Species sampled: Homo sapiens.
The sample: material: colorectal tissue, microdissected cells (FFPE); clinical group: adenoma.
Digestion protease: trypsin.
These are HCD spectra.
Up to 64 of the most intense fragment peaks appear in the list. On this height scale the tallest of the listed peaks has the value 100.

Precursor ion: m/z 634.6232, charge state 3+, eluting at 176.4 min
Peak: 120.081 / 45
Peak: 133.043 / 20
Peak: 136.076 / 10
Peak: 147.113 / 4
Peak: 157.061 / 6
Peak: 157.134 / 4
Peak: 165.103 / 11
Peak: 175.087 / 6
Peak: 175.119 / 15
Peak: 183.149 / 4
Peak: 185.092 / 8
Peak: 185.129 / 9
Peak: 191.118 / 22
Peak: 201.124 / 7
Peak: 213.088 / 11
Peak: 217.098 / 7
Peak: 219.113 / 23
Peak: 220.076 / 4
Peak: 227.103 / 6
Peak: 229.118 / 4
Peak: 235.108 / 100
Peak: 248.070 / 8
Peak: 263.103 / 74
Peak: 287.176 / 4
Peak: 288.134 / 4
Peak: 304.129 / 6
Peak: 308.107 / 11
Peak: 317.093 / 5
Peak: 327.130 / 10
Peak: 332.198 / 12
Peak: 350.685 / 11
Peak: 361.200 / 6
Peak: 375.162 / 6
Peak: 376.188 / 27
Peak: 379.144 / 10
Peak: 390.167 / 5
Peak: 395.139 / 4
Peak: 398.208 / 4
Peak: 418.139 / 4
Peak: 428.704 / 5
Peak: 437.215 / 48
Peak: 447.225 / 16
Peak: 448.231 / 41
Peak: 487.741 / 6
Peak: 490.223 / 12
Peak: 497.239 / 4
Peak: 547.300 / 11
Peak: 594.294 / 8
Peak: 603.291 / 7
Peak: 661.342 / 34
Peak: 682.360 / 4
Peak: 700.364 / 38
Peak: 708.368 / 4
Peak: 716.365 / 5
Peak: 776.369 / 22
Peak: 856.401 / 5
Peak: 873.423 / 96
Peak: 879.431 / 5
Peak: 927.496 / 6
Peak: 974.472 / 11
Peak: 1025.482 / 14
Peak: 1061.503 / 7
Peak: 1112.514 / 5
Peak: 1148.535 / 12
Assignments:
120.081,immonium F
133.043,immonium C(cam)
157.134,internal-IA-28
175.119,y1
185.092,internal-PD-28
185.129,internal-IA
191.118,internal-AF-28
213.088,internal-PD
219.113,internal-AF
220.076,internal-C(cam)S-28
235.108,a2
248.070,internal-C(cam)S
263.103,b2
308.107,internal-FC(cam)
327.130,internal-PDN
332.198,internal-FIA
361.200,y2
376.188,b3
379.144,internal-AFC(cam)
395.139,internal-FC(cam)S
428.704,y7-17(2+)
437.215,y7(2+)
447.225,b4
448.231,y3
487.741,y8(2+)
547.300,y4
594.294,b5
661.342,y5
776.369,y6
856.401,y7-17
873.423,y7
974.472,y8
1061.503,y9
1148.535,y10
Hits: {"DFIAFC(cam)SSTPDNVSWR": 0.99}
Formula: C84H120N22O27S
Explained intensity: 77%
Precursor neutral mass: 1900.848 Da
Order taken from the database: D1-F2